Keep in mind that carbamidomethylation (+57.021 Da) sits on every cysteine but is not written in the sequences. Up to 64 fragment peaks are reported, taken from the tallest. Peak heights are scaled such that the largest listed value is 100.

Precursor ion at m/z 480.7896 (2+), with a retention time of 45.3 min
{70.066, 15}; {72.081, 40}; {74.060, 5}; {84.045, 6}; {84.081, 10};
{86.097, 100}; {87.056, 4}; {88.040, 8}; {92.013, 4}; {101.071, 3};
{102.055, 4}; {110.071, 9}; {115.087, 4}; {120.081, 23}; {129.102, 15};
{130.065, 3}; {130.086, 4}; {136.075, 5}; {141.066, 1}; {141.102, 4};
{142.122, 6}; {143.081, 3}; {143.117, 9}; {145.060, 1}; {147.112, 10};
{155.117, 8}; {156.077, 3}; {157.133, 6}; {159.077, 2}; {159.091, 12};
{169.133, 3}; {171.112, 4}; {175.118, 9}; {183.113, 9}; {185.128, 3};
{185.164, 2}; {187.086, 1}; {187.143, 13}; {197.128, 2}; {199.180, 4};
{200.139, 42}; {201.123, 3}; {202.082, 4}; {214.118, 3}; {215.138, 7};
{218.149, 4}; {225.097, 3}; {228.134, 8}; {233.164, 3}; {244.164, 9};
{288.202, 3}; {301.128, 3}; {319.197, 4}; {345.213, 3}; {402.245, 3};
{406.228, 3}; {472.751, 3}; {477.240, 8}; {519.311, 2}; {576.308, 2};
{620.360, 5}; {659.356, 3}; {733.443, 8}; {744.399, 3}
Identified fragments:
147.112 y1 +K
218.149 y2 +A
319.197 y3 +T
406.228 y4 +S
519.311 y5 +L
620.360 y6 +T
733.443 y7 +L
228.134 b2 +NI
129.102 y1-H2O
130.086 y1-NH3
201.123 y2-NH3
87.056 a1
200.139 a2
74.060 immonium T
84.081 immonium K-NH3
86.097 immonium L/I
Proposed peptide: NILTLSTAK
Estimated probability: 0.99
Elemental formula: C42H77N11O14 | Explained intensity: 44% | Neutral mass: 959.565 Da | Residues the ladder does not order: N1-I2

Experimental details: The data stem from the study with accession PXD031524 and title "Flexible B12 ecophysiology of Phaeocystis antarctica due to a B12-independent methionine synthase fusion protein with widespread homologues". The biological source of the sample is Phaeocystis antarctica. The protein sample was treated with trypsin for digestion. Run on Q Exactive.